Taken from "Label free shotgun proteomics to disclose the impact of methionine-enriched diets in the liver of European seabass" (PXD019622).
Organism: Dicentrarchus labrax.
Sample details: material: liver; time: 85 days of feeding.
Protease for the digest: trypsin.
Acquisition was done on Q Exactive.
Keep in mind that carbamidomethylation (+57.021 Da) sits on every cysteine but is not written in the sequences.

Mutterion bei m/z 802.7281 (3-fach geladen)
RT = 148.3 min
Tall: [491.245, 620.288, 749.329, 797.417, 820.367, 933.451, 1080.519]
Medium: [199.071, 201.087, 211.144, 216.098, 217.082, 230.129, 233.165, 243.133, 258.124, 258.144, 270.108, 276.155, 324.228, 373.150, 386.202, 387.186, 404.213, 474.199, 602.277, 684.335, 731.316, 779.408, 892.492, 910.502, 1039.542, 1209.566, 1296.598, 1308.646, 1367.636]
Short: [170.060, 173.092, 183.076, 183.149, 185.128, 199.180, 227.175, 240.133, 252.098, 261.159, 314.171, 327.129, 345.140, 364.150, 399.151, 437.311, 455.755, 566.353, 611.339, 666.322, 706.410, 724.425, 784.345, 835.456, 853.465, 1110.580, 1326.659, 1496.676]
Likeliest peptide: WADTPLLLEASEFLAEESQEK
Estimated confidence: confident
Modifications: none
Molecular formula: C108H164N24O38
Precursor error: -0.6 ppm
Intensity explained: 91%
Bond coverage: 17 of 20
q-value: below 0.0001
Organism: Dicentrarchus labrax
Ion assignments: 173.092 = internal EA-CO, 183.076 = internal EA-H2O, 183.149 = internal PL-CO, 185.128 = internal LA, 199.071 = internal DT-H2O, 199.180 = internal LL-CO, 201.087 = internal EA, 211.144 = internal PL, 216.098 = internal SQ, 217.082 = internal DT, 227.175 = internal LL, 230.129 = a2, 233.165 = internal FL-CO, 243.133 = internal LE, 258.124 = b2, 258.144 = y2-H2O, 261.159 = internal FL, 276.155 = y2, 314.171 = internal LEA, 324.228 = internal PLL, 327.129 = internal ESQ-H2O, 345.140 = internal ESQ, 364.150 = internal SEF, 373.150 = b3, 386.202 = y3-H2O, 387.186 = y3-NH3, 404.213 = y3, 437.311 = internal PLLL, 474.199 = b4, 491.245 = y4, 566.353 = internal PLLLE, 602.277 = y5-H2O, 620.288 = y5, 666.322 = b6-H2O, 684.335 = b6, 731.316 = y6-H2O, 749.329 = y6, 779.408 = b7-H2O, 797.417 = b7, 820.367 = y7, 892.492 = b8-H2O, 910.502 = b8, 933.451 = y8, 1039.542 = b9, 1080.519 = y9, 1110.580 = b10, 1209.566 = y10, 1296.598 = y11, 1308.646 = b12-H2O, 1326.659 = b12, 1367.636 = y12, 1496.676 = y13